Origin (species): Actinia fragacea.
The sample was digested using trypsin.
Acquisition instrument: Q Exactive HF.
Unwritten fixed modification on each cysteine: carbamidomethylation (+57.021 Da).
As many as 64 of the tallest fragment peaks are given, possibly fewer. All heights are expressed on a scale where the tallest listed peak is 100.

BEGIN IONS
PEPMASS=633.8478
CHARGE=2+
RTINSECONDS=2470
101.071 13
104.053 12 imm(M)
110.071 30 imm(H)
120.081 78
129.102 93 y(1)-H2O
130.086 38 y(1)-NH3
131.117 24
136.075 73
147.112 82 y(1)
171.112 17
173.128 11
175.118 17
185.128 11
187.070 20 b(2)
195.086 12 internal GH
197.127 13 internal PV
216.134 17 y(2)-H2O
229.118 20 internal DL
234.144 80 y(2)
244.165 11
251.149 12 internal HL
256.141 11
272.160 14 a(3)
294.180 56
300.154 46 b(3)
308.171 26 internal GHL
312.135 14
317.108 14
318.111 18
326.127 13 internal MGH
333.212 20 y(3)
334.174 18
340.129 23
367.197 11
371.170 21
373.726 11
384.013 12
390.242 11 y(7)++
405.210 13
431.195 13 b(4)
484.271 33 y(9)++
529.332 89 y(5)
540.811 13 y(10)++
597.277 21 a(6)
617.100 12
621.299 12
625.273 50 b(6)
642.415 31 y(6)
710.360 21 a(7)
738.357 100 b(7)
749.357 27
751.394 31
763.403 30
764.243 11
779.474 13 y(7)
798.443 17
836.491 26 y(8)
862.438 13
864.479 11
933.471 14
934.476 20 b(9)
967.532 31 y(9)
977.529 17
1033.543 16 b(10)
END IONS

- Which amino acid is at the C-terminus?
  Lysine (K).

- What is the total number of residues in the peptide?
  Residue count: 12.

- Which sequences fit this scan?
  ADLMGHLPVVSK (prob. 0.99)